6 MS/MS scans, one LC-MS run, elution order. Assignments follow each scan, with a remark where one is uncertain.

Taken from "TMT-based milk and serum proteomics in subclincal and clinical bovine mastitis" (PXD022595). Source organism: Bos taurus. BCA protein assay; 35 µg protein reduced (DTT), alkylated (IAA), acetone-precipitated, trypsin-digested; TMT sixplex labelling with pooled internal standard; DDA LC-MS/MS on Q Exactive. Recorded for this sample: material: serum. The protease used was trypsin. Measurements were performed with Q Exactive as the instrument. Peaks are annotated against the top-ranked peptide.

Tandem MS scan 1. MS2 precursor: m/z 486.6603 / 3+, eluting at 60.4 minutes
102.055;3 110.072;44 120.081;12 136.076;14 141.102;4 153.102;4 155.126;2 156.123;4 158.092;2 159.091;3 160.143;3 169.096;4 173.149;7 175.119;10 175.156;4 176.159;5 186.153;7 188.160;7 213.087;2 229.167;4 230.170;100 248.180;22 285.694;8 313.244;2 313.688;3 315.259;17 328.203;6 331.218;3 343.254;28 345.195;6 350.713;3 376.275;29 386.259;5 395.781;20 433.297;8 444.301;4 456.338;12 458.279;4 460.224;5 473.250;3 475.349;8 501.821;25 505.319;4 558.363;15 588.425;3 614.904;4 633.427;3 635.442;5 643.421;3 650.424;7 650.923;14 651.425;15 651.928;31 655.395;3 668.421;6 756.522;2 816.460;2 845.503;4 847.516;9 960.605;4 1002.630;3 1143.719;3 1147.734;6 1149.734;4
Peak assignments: tag ion = 230.170, a(1) = 315.259, b(1) = 343.254, y(1) = 376.275, y(3) 2+ = 395.781, y(2) = 433.297, b(2) = 456.338, y(5) 2+ = 501.821, y(6) 2+ = 558.363, b(4) = 668.421, y(5) = 1002.630
Putative peptide: [TMT6plex]-ILPDK[TMT6plex]GK[TMT6plex], strong
Elemental formula: C59[13C]12H123N12[15N]3O16
Precursor neutral mass: 1456.959 Da

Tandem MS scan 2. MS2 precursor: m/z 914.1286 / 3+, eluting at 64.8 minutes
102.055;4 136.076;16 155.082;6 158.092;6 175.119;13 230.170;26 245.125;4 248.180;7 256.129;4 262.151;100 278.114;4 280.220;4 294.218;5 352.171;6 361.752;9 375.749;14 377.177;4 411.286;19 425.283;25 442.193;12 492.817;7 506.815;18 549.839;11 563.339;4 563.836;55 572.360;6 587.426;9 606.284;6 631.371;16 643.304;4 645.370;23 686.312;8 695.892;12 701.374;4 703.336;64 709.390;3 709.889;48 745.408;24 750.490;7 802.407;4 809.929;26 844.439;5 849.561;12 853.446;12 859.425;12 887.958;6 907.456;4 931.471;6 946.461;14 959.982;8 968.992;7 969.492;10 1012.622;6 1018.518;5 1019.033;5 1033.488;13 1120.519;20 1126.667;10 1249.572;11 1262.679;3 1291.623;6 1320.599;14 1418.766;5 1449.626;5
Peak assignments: Imm-E = 102.055, Imm-Y = 136.076, internal-PG = 155.082, y(1)-NH3 = 158.092, y(1) = 175.119, tag ion = 230.170, y(2)-NH3 = 245.125, internal-PGT = 256.129, y(2) = 262.151, internal-YN = 278.114, b(1) 2+ = 294.218, y(7) 2+ = 352.171, b(2) 2+ = 375.749, y(3) = 377.177, b(3) 2+ = 425.283, internal-PGTAD = 442.193, b(4) 2+ = 506.815, b(5) 2+ = 563.836, b(1) = 587.426, y(6) = 606.284, b(6) 2+ = 645.370, y(7)-NH3 = 686.312, b(7)-NH3 2+ = 701.374, y(7) = 703.336, b(7) 2+ = 709.889, b(8) 2+ = 745.408, b(2) = 750.490, y(8) = 802.407, b(9) 2+ = 809.929, b(10)-H2O 2+ = 844.439, b(3) = 849.561, b(10) 2+ = 853.446, y(9) = 859.425, b(11)-H2O 2+ = 887.958, p-H2O 3+ = 907.456, b(12)-H2O 2+ = 931.471, y(10) = 946.461, b(13)-H2O 2+ = 959.982, b(13) 2+ = 968.992, b(13) 2+ isotope = 969.492, b(4) = 1012.622, b(14) 2+ = 1018.518, y(11) = 1033.488, y(12) = 1120.519, b(5) = 1126.667, y(13) = 1249.572, y(14) = 1320.599, b(7) = 1418.766
Putative peptide: [TMT6plex]-K[TMT6plex]YVYNYEAESSSGVPGTADSR as its M+2 isotope, very strong
Elemental formula: C114[13C]8H186N28[15N]2O41
From protein: Apolipoprotein B (APOB, E1BNR0)
Precursor neutral mass: 2739.364 Da (M+2 peak)

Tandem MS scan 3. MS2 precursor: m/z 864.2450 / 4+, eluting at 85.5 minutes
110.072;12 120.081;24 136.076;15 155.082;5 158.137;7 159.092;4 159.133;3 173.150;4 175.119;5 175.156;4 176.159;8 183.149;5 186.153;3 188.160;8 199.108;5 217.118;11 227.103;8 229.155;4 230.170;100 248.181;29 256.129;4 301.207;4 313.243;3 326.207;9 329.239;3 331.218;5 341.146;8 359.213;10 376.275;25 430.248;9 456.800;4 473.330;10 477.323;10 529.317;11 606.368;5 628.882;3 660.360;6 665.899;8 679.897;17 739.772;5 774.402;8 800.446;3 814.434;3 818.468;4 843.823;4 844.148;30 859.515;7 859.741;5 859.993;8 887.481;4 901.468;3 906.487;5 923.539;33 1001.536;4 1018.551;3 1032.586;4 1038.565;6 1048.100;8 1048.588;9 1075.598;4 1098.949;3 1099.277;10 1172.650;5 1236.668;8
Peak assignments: Imm-F = 120.081, tag ion = 230.170, a(1) = 331.218, b(1) = 359.213, y(1) = 376.275, b(2) = 430.248, y(2) = 477.323, b(3) = 529.317, y(3) = 606.368, b(4) = 660.360, b(8) 2+ = 679.897, b(14) 3+ = 739.772, b(5) = 774.402, b(11) 2+ = 800.446, b(17) 3+ = 844.148, p-NH3 4+ = 859.741, p-NH3 4+ isotope = 859.993, b(6) = 887.481, y(6) = 923.539, b(7) = 1001.536, y(7) = 1038.565, y(15) 2+ = 1048.100, y(9) = 1236.668
Putative peptide: [TMT6plex]-EAVMNINK[TMT6plex]PGSLFK[TMT6plex]PTN[Deamidated]GFLETK[TMT6plex] as its M+1 isotope, strong
Elemental formula: C146[13C]16H262N32[15N]4O43S
From protein: Vitamin K-dependent protein S (PROS1, P07224)
Precursor neutral mass: 3452.951 Da (M+1 peak)

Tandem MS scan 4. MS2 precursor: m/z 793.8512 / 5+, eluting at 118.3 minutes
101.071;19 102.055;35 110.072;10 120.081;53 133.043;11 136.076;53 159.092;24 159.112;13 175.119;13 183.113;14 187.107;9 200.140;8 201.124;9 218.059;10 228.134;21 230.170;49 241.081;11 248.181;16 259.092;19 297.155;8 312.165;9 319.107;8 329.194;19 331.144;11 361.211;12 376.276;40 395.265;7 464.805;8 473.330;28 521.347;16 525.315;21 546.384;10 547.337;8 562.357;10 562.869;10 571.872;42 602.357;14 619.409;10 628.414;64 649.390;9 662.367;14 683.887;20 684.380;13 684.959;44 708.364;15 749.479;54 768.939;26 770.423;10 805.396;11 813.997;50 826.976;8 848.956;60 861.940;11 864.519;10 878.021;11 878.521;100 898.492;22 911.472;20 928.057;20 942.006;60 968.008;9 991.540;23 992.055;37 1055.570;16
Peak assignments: Imm-Q = 101.071, Imm-E = 102.055, Imm-C(cam) = 133.043, Imm-Y = 136.076, internal-VS-CO = 159.112, y(1) = 175.119, internal-VS = 187.107, internal-VQ-CO = 200.140, internal-C[Carbamidomethyl]G = 218.059, internal-VQ = 228.134, tag ion = 230.170, internal-EE-H2O = 241.081, internal-EE = 259.092, y(3)-NH3 = 312.165, y(3) = 329.194, internal-C[Carbamidomethyl]GL = 331.144, b(1) = 361.211, b(4) 2+ = 464.805, b(5) 2+ = 521.347, y(5) = 525.315, b(6)-H2O 2+ = 562.869, b(6) 2+ = 571.872, y(9) 2+ = 602.357, b(7)-H2O 2+ = 619.409, b(7) 2+ = 628.414, y(10) 2+ = 683.887, b(8) 2+ = 684.959, b(9) 2+ = 749.479, y(12) 2+ = 768.939, b(10) 2+ = 813.997, y(13) 2+ = 848.956, b(11) 2+ = 878.521, y(14) 2+ = 898.492, b(12) 2+ = 928.057, y(15) 2+ = 942.006, y(16) 2+ = 991.540, y(17) 2+ = 1055.570
Putative peptide: [TMT6plex]-MPK[TMT6plex]IITILEEEVQVSVC[Carbamidomethyl]GLYTYGK[TMT6plex]PVPGR as its M+1 isotope, very strong
Elemental formula: C172[13C]12H302N39[15N]3O49S2
From protein: Alpha-2-macroglobulin (A2M, Q7SIH1)
Precursor neutral mass: 3964.220 Da (M+1 peak)

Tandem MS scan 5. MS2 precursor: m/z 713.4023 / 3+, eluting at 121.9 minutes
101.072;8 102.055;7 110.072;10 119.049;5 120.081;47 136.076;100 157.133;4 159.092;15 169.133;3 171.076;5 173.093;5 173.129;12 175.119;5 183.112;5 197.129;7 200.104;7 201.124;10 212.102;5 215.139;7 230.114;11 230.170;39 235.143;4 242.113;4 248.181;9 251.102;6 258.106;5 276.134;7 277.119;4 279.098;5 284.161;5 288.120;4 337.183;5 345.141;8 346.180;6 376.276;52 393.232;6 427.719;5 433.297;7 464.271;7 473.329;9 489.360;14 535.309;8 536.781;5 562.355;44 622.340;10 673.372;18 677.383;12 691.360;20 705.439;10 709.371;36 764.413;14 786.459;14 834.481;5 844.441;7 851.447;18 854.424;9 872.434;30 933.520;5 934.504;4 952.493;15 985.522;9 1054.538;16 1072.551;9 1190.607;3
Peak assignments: Imm-Q = 101.072, Imm-E = 102.055, Imm-F = 120.081, tag ion = 230.170, y(1) = 376.276, y(2) = 489.360, b(4) = 673.372, y(4) = 705.439, b(5) = 786.459, y(5) = 834.481, b(6) = 933.520, b(8) = 1190.607
Putative peptide: [TMT6plex]-SLQDIFQEIESELK[TMT6plex] as its M+1 isotope, very strong
Elemental formula: C90[13C]8H159N19[15N]2O31
From protein: Apolipoprotein B (APOB, E1BNR0)
Precursor neutral mass: 2137.185 Da (M+1 peak)

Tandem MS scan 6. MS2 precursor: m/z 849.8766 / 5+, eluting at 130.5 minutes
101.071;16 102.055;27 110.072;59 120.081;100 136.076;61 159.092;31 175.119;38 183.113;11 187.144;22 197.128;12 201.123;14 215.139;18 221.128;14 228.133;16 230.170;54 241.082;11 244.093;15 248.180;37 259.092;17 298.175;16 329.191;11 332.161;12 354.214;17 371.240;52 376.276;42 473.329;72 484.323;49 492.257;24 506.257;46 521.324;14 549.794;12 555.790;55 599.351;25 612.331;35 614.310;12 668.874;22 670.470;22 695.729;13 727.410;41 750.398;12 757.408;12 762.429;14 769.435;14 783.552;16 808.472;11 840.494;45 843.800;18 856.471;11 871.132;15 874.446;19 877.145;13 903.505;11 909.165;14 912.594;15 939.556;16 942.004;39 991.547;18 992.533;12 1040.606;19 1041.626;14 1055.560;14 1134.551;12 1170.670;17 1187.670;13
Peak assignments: Imm-Q = 101.071, Imm-E = 102.055, Imm-H = 110.072, Imm-F = 120.081, Imm-Y = 136.076, y(1) = 175.119, internal-VT-H2O = 183.113, internal-TL-CO = 187.144, internal-PV = 197.128, internal-VT = 201.123, internal-TL = 215.139, tag ion = 230.170, internal-NE = 244.093, y(3)-NH3 = 354.214, y(3) = 371.240, y(4) = 484.323, b(7) 2+ = 506.257, b(8) 2+ = 555.790, y(5) = 599.351, b(9) 2+ = 612.331, b(10) 2+ = 668.874, b(14) 3+ = 695.729, y(6) = 727.410, b(16) 3+ = 762.429, y(14) 2+ = 808.472, y(7) = 840.494, b(6) = 874.446, b(19) 3+ = 877.145, y(8) = 939.556, y(9) = 1040.606, y(10) = 1187.670
Putative peptide: [TMT6plex]-TEVSNNHVLIYLDK[TMT6plex]VTNETLTLTFTVLQDIPVR as its M+1 isotope, moderate; [TMT6plex]-TEVSNNHVLIYLDK[TMT6plex]VTN[Deamidated]ETLTLTFTVLQDIPVR, very weak
The 1 Da shift has two readings: isotope or deamidation.
From protein: Alpha-2-macroglobulin (A2M, Q7SIH1)
Precursor neutral mass: 4244.347 Da (M+1 peak)